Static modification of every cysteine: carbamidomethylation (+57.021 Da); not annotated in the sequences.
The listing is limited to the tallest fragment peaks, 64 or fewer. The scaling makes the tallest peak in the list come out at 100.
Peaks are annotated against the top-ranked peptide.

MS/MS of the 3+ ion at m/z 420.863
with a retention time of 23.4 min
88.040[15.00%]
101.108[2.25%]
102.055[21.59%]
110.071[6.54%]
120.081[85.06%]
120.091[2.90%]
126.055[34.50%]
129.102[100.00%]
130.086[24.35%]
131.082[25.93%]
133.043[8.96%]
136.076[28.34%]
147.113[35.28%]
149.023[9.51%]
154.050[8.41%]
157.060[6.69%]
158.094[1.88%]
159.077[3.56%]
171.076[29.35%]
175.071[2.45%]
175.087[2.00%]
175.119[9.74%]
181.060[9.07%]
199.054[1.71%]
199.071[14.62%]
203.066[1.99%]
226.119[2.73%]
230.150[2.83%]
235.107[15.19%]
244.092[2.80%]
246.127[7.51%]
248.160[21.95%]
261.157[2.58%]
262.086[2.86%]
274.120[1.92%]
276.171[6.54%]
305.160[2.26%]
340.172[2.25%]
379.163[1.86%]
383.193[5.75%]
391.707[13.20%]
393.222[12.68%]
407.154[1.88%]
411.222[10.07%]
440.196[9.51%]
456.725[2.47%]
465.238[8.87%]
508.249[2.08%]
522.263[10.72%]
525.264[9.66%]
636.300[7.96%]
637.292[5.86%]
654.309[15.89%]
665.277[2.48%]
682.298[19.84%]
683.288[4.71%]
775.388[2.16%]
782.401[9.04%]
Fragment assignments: y1 147.113, y2 248.160, y3 411.222, y4 525.264, y5 654.309, y6 782.401, y6^2+ 391.707, y7^2+ 465.238, y1-H2O 129.102, y1-NH3 130.086, y2-H2O 230.150, y5-H2O 636.300, y6-NH3^2+ 383.193, y7-NH3^2+ 456.725, b2-H2O 199.071, a1 102.055, SD-CO internal 175.071, SD internal 203.066, EN internal 244.092, FK internal 276.171, NYT internal 379.163, ENY internal 407.154, immonium D 88.040, immonium K 101.108, immonium F 120.081, immonium Y 136.076
Putative peptide: ESDFKENYTK
Match probability: 0.99
Also possible: none
PTMs: none | Calculated mass: 1259.5670 Da | Source protein: Sushi, von Willebrand factor type A, EGF and pentraxin domain-containing protein 1 (DPMN_153624, A0A9D4J685)

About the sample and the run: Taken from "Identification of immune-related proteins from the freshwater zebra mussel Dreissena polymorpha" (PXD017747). The analysed material came from Dreissena polymorpha. enzyme=trypsin. The mass spectrometer used for acquisition was Q Exactive HF.